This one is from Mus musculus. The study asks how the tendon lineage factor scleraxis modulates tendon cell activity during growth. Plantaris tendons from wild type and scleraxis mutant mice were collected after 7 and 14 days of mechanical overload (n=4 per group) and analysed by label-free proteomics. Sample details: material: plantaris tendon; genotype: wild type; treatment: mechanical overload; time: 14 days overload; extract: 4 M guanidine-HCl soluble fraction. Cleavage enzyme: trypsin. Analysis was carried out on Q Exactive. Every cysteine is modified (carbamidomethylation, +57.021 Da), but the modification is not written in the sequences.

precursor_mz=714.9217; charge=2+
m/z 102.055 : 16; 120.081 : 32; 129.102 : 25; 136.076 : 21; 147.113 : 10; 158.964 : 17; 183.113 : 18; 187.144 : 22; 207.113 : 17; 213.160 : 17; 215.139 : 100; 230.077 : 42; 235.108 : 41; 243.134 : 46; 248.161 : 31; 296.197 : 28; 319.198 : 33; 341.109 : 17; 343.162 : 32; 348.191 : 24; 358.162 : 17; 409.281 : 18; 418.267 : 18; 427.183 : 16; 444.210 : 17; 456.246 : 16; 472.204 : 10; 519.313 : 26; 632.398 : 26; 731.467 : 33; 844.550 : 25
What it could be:
* LEDNLLVLTVATK, 99%
PTMs: none
Chemical formula: C64H113N15O21
Neutral mass: 1427.829 Da
Order not fixed by the main ion series: L1-E2
Annotated peaks:
m/z 102.055 : 16 Imm-E; 120.081 : 32 unassigned; 129.102 : 25 y1-18; 136.076 : 21 unassigned; 147.113 : 10 y1; 158.964 : 17 unassigned; 183.113 : 18 unassigned; 187.144 : 22 unassigned; 207.113 : 17 unassigned; 213.160 : 17 int(LV); 215.139 : 100 a2; 230.077 : 42 int(DN); 235.108 : 41 unassigned; 243.134 : 46 b2; 248.161 : 31 y2; 296.197 : 28 unassigned; 319.198 : 33 y3; 341.109 : 17 unassigned; 343.162 : 32 int(DNL); 348.191 : 24 unassigned; 358.162 : 17 b3; 409.281 : 18 unassigned; 418.267 : 18 y4; 427.183 : 16 unassigned; 444.210 : 17 a4; 456.246 : 16 int(DNLL); 472.204 : 10 b4; 519.313 : 26 y5; 632.398 : 26 y6; 731.467 : 33 y7; 844.550 : 25 y8